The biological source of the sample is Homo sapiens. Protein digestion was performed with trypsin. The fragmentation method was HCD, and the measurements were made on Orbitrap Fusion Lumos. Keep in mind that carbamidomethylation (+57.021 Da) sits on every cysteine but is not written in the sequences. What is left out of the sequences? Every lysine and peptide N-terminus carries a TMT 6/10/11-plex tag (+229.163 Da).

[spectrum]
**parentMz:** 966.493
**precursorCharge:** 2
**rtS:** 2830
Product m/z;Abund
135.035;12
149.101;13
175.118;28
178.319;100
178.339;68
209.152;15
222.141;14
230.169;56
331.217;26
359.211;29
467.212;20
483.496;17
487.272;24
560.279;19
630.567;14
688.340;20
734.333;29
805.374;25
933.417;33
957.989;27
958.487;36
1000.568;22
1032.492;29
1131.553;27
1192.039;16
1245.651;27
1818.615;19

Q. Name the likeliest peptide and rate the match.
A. EQSCAQVVLQAANER, probability 99%

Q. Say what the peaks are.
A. 175.118: y1 | 230.169: cleaved tag | 331.217: a1 | 359.211: b1 | 487.272: b2 | 560.279: y5 | 688.340: y6 | 734.333: b4 | 805.374: b5 | 933.417: b6 | 957.989: p-NH3 2+ | 958.487: p-NH3 2+ 13C | 1032.492: b7 | 1131.553: b8

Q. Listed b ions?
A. b1, b2, b4, b5, b6, b7 and b8.

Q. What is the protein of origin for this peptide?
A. Fascin (FSCN1, Q16658), residues 257 to 271.

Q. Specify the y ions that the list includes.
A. y1, y5 and y6.